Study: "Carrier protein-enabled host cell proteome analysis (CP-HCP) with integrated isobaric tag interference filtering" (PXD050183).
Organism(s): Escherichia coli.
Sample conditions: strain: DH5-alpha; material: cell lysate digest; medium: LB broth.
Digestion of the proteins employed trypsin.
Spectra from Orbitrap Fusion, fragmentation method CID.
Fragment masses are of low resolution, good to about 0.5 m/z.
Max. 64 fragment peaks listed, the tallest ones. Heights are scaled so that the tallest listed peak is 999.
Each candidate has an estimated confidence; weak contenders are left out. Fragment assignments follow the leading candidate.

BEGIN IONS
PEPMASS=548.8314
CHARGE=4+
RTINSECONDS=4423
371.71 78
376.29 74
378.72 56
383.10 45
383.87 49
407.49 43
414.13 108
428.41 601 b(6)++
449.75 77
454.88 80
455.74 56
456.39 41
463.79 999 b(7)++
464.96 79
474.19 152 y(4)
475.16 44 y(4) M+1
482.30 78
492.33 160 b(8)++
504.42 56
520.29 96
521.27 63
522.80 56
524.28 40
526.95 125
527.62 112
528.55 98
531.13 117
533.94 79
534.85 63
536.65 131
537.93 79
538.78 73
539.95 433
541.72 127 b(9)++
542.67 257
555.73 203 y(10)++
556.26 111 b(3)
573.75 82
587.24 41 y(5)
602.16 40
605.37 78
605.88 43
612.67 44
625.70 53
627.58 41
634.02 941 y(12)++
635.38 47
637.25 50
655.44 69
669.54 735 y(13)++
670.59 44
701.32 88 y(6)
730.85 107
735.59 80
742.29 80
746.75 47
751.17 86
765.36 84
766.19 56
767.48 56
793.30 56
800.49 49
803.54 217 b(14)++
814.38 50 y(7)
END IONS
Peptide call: K(tmt)VVADIAGVPAQINIAEVR (95%)
PTMs: a TMT 6/10/11-plex tag on K1
Chemical formula: C95[13C]4H171N26[15N]O28
Calculated monoisotopic mass: 2191.2891 Da
Precursor error: +3.3 ppm
Bond coverage: 9 of 18
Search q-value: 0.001
Protein: Small ribosomal subunit protein uS3 (rpsC, P0A7V5)
Location: 89-107
Species: Escherichia coli
Order not fixed by the main ion series: K1-V3, A4-I6, P10-Q12, A16-R19